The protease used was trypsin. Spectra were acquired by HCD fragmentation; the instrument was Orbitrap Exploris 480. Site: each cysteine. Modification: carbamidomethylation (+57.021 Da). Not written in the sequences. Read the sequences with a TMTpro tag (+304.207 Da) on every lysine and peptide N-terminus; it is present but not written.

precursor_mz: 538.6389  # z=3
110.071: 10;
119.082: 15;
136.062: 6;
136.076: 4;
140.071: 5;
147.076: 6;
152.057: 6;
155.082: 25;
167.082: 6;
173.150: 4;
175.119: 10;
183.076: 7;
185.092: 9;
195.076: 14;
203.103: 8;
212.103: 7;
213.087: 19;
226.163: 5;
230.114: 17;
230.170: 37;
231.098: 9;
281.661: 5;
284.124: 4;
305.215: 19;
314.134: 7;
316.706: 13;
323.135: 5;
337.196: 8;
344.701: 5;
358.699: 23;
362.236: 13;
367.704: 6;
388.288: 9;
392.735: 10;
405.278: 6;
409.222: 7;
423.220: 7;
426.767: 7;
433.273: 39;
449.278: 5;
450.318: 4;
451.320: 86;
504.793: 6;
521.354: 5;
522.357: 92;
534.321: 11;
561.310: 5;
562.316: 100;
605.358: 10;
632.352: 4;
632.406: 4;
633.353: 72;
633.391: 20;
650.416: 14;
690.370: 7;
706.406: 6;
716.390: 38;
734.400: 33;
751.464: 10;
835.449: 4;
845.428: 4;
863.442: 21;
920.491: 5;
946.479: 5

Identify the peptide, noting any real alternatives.
GAEATETQAK 0.99

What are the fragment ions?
[(451.320, "y1"), (226.163, "y1++"), (522.357, "y2"), (650.416, "y3"), (751.464, "y4"), (362.236, "b1"), (433.273, "b2"), (562.316, "b3"), (633.353, "b4"), (734.400, "b5"), (863.442, "b6"), (632.406, "y3-H2O"), (633.391, "y3-NH3"), (716.390, "b5-H2O"), (845.428, "b6-H2O"), (946.479, "b7-H2O"), (405.278, "a2"), (534.321, "a3"), (605.358, "a4"), (706.406, "a5"), (835.449, "a6"), (203.103, "TE-CO internal"), (212.103, "TQ-H2O internal"), (213.087, "TE-H2O internal"), (230.114, "TQ internal"), (231.098, "TE internal"), (305.215, "intact tag")]

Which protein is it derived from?
Transforming growth factor-beta receptor-associated protein 1 (TGFBRAP1, Q8WUH2), residues 631 to 640.

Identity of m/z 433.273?
m/z 433.273 = b2; the first 2 residues (GA), charge 1+.

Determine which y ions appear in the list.
y1, y2, y3 and y4.